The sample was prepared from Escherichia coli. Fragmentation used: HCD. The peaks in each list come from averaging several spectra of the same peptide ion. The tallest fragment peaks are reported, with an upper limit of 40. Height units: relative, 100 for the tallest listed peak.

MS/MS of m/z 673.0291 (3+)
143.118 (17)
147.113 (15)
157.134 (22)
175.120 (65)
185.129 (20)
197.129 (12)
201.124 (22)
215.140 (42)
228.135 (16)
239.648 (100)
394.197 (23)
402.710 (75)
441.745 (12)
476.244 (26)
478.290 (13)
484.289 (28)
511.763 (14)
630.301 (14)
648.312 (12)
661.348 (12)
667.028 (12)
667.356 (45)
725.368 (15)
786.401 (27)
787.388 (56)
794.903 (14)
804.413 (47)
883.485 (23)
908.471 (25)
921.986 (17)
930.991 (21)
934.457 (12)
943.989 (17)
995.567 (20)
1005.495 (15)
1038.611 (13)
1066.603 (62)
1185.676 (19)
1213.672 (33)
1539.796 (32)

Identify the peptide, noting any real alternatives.
LANLREQGIAFPNDFRR (prob. 0.99)

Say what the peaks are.
175.120 y1, 478.290 y3, 239.648 y3^2, 804.413 y6, 402.710 y6^2, 476.244 y7^2, 511.763 y8^2, 725.368 y12^2, 185.129 b2, 441.745 b8^2, 995.567 b9, 1066.603 b10, 1213.672 b11, 1539.796 b14, 921.986 b16^2, 786.401 y6-H2O, 787.388 y6-NH3, 394.197 y6-NH3^2, 934.457 y7-NH3, 1005.495 y8-NH3, 794.903 y13-NH3^2, 908.471 y15-NH3^2, 943.989 y16-NH3^2, 157.134 a2, 1038.611 a10, 1185.676 a11, 667.028 p-H2O^3, 667.356 p-NH3^3, 228.135 int. NL, 630.301 int. PNDFR